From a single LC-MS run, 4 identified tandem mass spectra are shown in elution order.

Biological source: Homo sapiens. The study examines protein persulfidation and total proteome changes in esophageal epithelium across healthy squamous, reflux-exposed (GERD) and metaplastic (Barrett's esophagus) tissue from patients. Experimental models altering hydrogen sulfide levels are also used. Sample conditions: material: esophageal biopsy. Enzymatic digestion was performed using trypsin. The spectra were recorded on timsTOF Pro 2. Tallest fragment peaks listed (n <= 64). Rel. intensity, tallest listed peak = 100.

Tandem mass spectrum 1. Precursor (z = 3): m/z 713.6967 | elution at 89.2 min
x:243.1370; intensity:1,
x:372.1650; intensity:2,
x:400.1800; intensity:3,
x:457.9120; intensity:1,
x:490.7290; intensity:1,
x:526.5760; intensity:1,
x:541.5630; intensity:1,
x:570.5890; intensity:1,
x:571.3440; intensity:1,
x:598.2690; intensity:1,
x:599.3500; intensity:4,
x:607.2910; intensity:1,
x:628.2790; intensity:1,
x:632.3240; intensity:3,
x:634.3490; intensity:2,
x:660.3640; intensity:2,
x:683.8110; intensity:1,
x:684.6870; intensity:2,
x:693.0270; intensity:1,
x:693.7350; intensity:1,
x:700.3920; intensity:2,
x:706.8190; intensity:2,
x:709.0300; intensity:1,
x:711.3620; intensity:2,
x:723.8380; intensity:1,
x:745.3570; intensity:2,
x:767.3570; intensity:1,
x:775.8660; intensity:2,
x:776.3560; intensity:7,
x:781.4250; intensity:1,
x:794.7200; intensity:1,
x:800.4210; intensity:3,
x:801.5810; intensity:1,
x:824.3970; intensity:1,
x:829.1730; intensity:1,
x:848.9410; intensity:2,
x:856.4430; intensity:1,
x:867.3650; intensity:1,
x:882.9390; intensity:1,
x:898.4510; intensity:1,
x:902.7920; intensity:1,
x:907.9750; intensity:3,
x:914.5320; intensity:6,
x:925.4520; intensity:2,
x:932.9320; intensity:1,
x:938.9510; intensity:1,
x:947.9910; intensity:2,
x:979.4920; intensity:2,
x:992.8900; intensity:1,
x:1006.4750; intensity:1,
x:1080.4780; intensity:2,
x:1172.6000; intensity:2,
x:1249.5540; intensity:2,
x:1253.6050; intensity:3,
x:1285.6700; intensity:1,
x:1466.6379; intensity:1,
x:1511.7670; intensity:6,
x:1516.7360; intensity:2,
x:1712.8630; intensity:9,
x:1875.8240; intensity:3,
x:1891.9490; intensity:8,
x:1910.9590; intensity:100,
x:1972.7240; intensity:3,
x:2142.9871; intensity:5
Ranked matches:
  DIPTNSPELEETLTHTITK - 0.90
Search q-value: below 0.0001
Protein: Kininogen-1 (KNG1, P01042)
Protein positions: 270-288
Organism: Homo sapiens
Assigned peaks:
x:243.1370; intensity:1; label:?,
x:372.1650; intensity:2; label:?,
x:400.1800; intensity:3; label:int. PTNS,
x:457.9120; intensity:1; label:?,
x:490.7290; intensity:1; label:?,
x:526.5760; intensity:1; label:?,
x:541.5630; intensity:1; label:?,
x:570.5890; intensity:1; label:?,
x:571.3440; intensity:1; label:?,
x:598.2690; intensity:1; label:int. PELEE,
x:599.3500; intensity:4; label:y5+,
x:607.2910; intensity:1; label:?,
x:628.2790; intensity:1; label:b6+,
x:632.3240; intensity:3; label:?,
x:634.3490; intensity:2; label:y11-H2O++,
x:660.3640; intensity:2; label:?,
x:683.8110; intensity:1; label:?,
x:684.6870; intensity:2; label:?,
x:693.0270; intensity:1; label:?,
x:693.7350; intensity:1; label:?,
x:700.3920; intensity:2; label:y6+,
x:706.8190; intensity:2; label:?,
x:709.0300; intensity:1; label:?,
x:711.3620; intensity:2; label:?,
x:723.8380; intensity:1; label:?,
x:745.3570; intensity:2; label:?,
x:767.3570; intensity:1; label:?,
x:775.8660; intensity:2; label:?,
x:776.3560; intensity:7; label:?,
x:781.4250; intensity:1; label:?,
x:794.7200; intensity:1; label:?,
x:800.4210; intensity:3; label:?,
x:801.5810; intensity:1; label:?,
x:824.3970; intensity:1; label:?,
x:829.1730; intensity:1; label:?,
x:848.9410; intensity:2; label:?,
x:856.4430; intensity:1; label:?,
x:867.3650; intensity:1; label:?,
x:882.9390; intensity:1; label:?,
x:898.4510; intensity:1; label:y16-H2O++,
x:902.7920; intensity:1; label:?,
x:907.9750; intensity:3; label:?,
x:914.5320; intensity:6; label:y8+,
x:925.4520; intensity:2; label:?,
x:932.9320; intensity:1; label:?,
x:938.9510; intensity:1; label:?,
x:947.9910; intensity:2; label:?,
x:979.4920; intensity:2; label:?,
x:992.8900; intensity:1; label:?,
x:1006.4750; intensity:1; label:?,
x:1080.4780; intensity:2; label:?,
x:1172.6000; intensity:2; label:y10+,
x:1249.5540; intensity:2; label:?,
x:1253.6050; intensity:3; label:?,
x:1285.6700; intensity:1; label:y11+,
x:1466.6379; intensity:1; label:?,
x:1511.7670; intensity:6; label:y13+,
x:1516.7360; intensity:2; label:?,
x:1712.8630; intensity:9; label:y15+,
x:1875.8240; intensity:3; label:?,
x:1891.9490; intensity:8; label:b17+,
x:1910.9590; intensity:100; label:y17+,
x:1972.7240; intensity:3; label:?,
x:2142.9871; intensity:5; label:?

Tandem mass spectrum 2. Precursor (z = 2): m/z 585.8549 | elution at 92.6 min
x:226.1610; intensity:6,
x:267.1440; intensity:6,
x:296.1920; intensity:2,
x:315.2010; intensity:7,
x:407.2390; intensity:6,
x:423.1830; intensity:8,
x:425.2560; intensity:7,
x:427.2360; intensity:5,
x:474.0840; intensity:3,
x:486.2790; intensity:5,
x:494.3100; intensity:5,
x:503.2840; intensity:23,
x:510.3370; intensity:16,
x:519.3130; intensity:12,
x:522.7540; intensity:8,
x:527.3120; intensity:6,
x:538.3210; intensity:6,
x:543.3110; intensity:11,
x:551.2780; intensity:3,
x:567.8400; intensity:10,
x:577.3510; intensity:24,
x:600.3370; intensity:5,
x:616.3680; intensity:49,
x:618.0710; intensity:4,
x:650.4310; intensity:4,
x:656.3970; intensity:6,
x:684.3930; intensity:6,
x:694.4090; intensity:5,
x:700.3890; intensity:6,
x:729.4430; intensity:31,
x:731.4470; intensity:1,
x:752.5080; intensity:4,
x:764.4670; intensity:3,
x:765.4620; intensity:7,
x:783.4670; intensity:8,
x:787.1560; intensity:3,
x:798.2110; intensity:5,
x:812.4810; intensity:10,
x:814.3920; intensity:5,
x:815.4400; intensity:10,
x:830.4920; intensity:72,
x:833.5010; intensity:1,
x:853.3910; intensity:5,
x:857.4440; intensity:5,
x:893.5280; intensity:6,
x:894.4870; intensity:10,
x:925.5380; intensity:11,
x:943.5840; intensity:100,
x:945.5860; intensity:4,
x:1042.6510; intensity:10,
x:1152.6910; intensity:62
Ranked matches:
  QVITLLNELK - 0.99
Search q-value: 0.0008
Protein: 3-ketoacyl-CoA thiolase, peroxisomal (ACAA1, P09110)
Protein positions: 386-395
Organism: Homo sapiens
Assigned peaks:
x:226.1610; intensity:6; label:?,
x:267.1440; intensity:6; label:?,
x:296.1920; intensity:2; label:?,
x:315.2010; intensity:7; label:?,
x:407.2390; intensity:6; label:y7-NH3++,
x:423.1830; intensity:8; label:?,
x:425.2560; intensity:7; label:?,
x:427.2360; intensity:5; label:?,
x:474.0840; intensity:3; label:?,
x:486.2790; intensity:5; label:?,
x:494.3100; intensity:5; label:?,
x:503.2840; intensity:23; label:y4+,
x:510.3370; intensity:16; label:?,
x:519.3130; intensity:12; label:?,
x:522.7540; intensity:8; label:?,
x:527.3120; intensity:6; label:?,
x:538.3210; intensity:6; label:b5-NH3+,
x:543.3110; intensity:11; label:?,
x:551.2780; intensity:3; label:?,
x:567.8400; intensity:10; label:?,
x:577.3510; intensity:24; label:precursor-NH3++,
x:600.3370; intensity:5; label:?,
x:616.3680; intensity:49; label:y5+,
x:618.0710; intensity:4; label:?,
x:650.4310; intensity:4; label:b6-H2O+,
x:656.3970; intensity:6; label:?,
x:684.3930; intensity:6; label:?,
x:694.4090; intensity:5; label:?,
x:700.3890; intensity:6; label:?,
x:729.4430; intensity:31; label:y6+,
x:731.4470; intensity:1; label:?,
x:752.5080; intensity:4; label:?,
x:764.4670; intensity:3; label:b7-H2O+,
x:765.4620; intensity:7; label:?,
x:783.4670; intensity:8; label:?,
x:787.1560; intensity:3; label:?,
x:798.2110; intensity:5; label:?,
x:812.4810; intensity:10; label:y7-H2O+,
x:814.3920; intensity:5; label:?,
x:815.4400; intensity:10; label:?,
x:830.4920; intensity:72; label:y7+,
x:833.5010; intensity:1; label:?,
x:853.3910; intensity:5; label:?,
x:857.4440; intensity:5; label:?,
x:893.5280; intensity:6; label:?,
x:894.4870; intensity:10; label:b8-NH3+,
x:925.5380; intensity:11; label:?,
x:943.5840; intensity:100; label:y8+,
x:945.5860; intensity:4; label:?,
x:1042.6510; intensity:10; label:y9+,
x:1152.6910; intensity:62; label:?

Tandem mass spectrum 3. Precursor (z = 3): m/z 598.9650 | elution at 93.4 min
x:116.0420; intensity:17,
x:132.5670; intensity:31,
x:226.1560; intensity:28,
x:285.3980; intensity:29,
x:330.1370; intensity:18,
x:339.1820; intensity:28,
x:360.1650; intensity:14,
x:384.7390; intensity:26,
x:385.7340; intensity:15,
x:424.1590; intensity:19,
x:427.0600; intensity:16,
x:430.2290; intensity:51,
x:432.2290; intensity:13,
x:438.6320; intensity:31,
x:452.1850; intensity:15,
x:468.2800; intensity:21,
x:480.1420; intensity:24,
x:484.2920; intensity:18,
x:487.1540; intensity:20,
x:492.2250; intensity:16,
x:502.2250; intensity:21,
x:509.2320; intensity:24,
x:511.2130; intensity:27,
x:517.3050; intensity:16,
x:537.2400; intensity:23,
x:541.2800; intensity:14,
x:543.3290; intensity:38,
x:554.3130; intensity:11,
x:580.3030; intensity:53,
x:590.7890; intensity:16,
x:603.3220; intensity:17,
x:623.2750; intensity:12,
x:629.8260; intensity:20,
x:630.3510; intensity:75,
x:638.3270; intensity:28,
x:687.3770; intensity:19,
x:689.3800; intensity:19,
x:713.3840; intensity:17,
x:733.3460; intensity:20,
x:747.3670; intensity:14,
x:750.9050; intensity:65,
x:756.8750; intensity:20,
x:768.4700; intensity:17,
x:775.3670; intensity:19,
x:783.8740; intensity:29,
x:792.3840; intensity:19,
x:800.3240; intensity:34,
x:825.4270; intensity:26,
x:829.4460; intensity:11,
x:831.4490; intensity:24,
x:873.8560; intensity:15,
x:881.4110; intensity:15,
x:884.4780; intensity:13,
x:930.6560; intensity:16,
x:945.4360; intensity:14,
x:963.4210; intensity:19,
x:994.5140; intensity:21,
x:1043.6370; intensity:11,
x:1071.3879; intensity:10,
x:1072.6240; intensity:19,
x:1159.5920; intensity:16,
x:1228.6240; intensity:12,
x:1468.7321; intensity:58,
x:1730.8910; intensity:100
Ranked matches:
  M[+15.9949]FEIVFEDPKIPGEK - 0.90
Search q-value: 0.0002
Protein: Bifunctional glutamate/proline--tRNA ligase (EPRS1, P07814)
Protein positions: 1251-1265
Organism: Homo sapiens
Assigned peaks:
x:116.0420; intensity:17; label:?,
x:132.5670; intensity:31; label:?,
x:226.1560; intensity:28; label:?,
x:285.3980; intensity:29; label:?,
x:330.1370; intensity:18; label:?,
x:339.1820; intensity:28; label:?,
x:360.1650; intensity:14; label:?,
x:384.7390; intensity:26; label:y7++,
x:385.7340; intensity:15; label:?,
x:424.1590; intensity:19; label:b3+,
x:427.0600; intensity:16; label:?,
x:430.2290; intensity:51; label:y4+,
x:432.2290; intensity:13; label:?,
x:438.6320; intensity:31; label:?,
x:452.1850; intensity:15; label:?,
x:468.2800; intensity:21; label:?,
x:480.1420; intensity:24; label:?,
x:484.2920; intensity:18; label:?,
x:487.1540; intensity:20; label:?,
x:492.2250; intensity:16; label:?,
x:502.2250; intensity:21; label:?,
x:509.2320; intensity:24; label:?,
x:511.2130; intensity:27; label:?,
x:517.3050; intensity:16; label:?,
x:537.2400; intensity:23; label:b4+,
x:541.2800; intensity:14; label:?,
x:543.3290; intensity:38; label:?,
x:554.3130; intensity:11; label:?,
x:580.3030; intensity:53; label:y10++,
x:590.7890; intensity:16; label:?,
x:603.3220; intensity:17; label:?,
x:623.2750; intensity:12; label:?,
x:629.8260; intensity:20; label:y11++,
x:630.3510; intensity:75; label:?,
x:638.3270; intensity:28; label:?,
x:687.3770; intensity:19; label:?,
x:689.3800; intensity:19; label:?,
x:713.3840; intensity:17; label:?,
x:733.3460; intensity:20; label:?,
x:747.3670; intensity:14; label:?,
x:750.9050; intensity:65; label:y13++,
x:756.8750; intensity:20; label:?,
x:768.4700; intensity:17; label:y7+,
x:775.3670; intensity:19; label:?,
x:783.8740; intensity:29; label:?,
x:792.3840; intensity:19; label:?,
x:800.3240; intensity:34; label:?,
x:825.4270; intensity:26; label:?,
x:829.4460; intensity:11; label:?,
x:831.4490; intensity:24; label:?,
x:873.8560; intensity:15; label:?,
x:881.4110; intensity:15; label:?,
x:884.4780; intensity:13; label:?,
x:930.6560; intensity:16; label:?,
x:945.4360; intensity:14; label:?,
x:963.4210; intensity:19; label:?,
x:994.5140; intensity:21; label:y9-H2O+,
x:1043.6370; intensity:11; label:?,
x:1071.3879; intensity:10; label:?,
x:1072.6240; intensity:19; label:?,
x:1159.5920; intensity:16; label:y10+,
x:1228.6240; intensity:12; label:?,
x:1468.7321; intensity:58; label:?,
x:1730.8910; intensity:100; label:?

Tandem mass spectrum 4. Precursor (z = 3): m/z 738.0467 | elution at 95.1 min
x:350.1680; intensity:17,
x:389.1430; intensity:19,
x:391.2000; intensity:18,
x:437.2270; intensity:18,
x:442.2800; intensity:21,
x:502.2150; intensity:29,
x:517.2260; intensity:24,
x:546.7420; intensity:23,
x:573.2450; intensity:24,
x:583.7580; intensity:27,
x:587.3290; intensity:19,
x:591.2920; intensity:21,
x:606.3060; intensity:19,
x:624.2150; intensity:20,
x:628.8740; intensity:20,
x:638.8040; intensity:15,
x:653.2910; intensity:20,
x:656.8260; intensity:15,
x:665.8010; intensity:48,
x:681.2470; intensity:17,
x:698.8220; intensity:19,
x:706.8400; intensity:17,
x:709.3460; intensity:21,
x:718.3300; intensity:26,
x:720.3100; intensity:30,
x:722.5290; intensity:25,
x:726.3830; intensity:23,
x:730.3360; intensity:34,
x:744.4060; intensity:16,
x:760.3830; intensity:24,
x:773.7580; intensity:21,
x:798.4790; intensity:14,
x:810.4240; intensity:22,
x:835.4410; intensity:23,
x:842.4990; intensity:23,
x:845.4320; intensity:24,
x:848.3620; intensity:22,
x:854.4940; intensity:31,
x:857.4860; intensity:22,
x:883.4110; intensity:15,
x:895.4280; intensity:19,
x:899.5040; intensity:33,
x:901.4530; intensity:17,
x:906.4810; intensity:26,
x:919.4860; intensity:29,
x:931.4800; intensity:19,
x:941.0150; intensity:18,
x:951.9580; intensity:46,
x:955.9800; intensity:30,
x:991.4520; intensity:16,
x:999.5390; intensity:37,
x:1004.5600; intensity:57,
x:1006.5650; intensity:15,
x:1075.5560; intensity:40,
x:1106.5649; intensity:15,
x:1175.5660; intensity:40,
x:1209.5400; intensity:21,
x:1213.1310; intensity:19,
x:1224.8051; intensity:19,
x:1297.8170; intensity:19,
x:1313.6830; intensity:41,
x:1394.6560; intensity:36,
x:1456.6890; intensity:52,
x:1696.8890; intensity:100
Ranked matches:
  SEDALGLTITDNGAGYAFIKR - 0.90
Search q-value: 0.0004
Protein: PDZ domain-containing protein GIPC1 (GIPC1, O14908)
Protein positions: 139-159
Organism: Homo sapiens
Assigned peaks:
x:350.1680; intensity:17; label:?,
x:389.1430; intensity:19; label:?,
x:391.2000; intensity:18; label:?,
x:437.2270; intensity:18; label:?,
x:442.2800; intensity:21; label:?,
x:502.2150; intensity:29; label:?,
x:517.2260; intensity:24; label:?,
x:546.7420; intensity:23; label:?,
x:573.2450; intensity:24; label:b6+,
x:583.7580; intensity:27; label:?,
x:587.3290; intensity:19; label:?,
x:591.2920; intensity:21; label:?,
x:606.3060; intensity:19; label:y11++,
x:624.2150; intensity:20; label:?,
x:628.8740; intensity:20; label:?,
x:638.8040; intensity:15; label:?,
x:653.2910; intensity:20; label:?,
x:656.8260; intensity:15; label:y12++,
x:665.8010; intensity:48; label:?,
x:681.2470; intensity:17; label:?,
x:698.8220; intensity:19; label:?,
x:706.8400; intensity:17; label:?,
x:709.3460; intensity:21; label:?,
x:718.3300; intensity:26; label:?,
x:720.3100; intensity:30; label:?,
x:722.5290; intensity:25; label:?,
x:726.3830; intensity:23; label:?,
x:730.3360; intensity:34; label:?,
x:744.4060; intensity:16; label:?,
x:760.3830; intensity:24; label:?,
x:773.7580; intensity:21; label:?,
x:798.4790; intensity:14; label:?,
x:810.4240; intensity:22; label:?,
x:835.4410; intensity:23; label:?,
x:842.4990; intensity:23; label:?,
x:845.4320; intensity:24; label:?,
x:848.3620; intensity:22; label:?,
x:854.4940; intensity:31; label:y7+,
x:857.4860; intensity:22; label:?,
x:883.4110; intensity:15; label:?,
x:895.4280; intensity:19; label:?,
x:899.5040; intensity:33; label:?,
x:901.4530; intensity:17; label:?,
x:906.4810; intensity:26; label:?,
x:919.4860; intensity:29; label:?,
x:931.4800; intensity:19; label:?,
x:941.0150; intensity:18; label:y18++,
x:951.9580; intensity:46; label:?,
x:955.9800; intensity:30; label:?,
x:991.4520; intensity:16; label:?,
x:999.5390; intensity:37; label:?,
x:1004.5600; intensity:57; label:?,
x:1006.5650; intensity:15; label:?,
x:1075.5560; intensity:40; label:?,
x:1106.5649; intensity:15; label:?,
x:1175.5660; intensity:40; label:?,
x:1209.5400; intensity:21; label:?,
x:1213.1310; intensity:19; label:?,
x:1224.8051; intensity:19; label:?,
x:1297.8170; intensity:19; label:?,
x:1313.6830; intensity:41; label:?,
x:1394.6560; intensity:36; label:?,
x:1456.6890; intensity:52; label:?,
x:1696.8890; intensity:100; label:y16+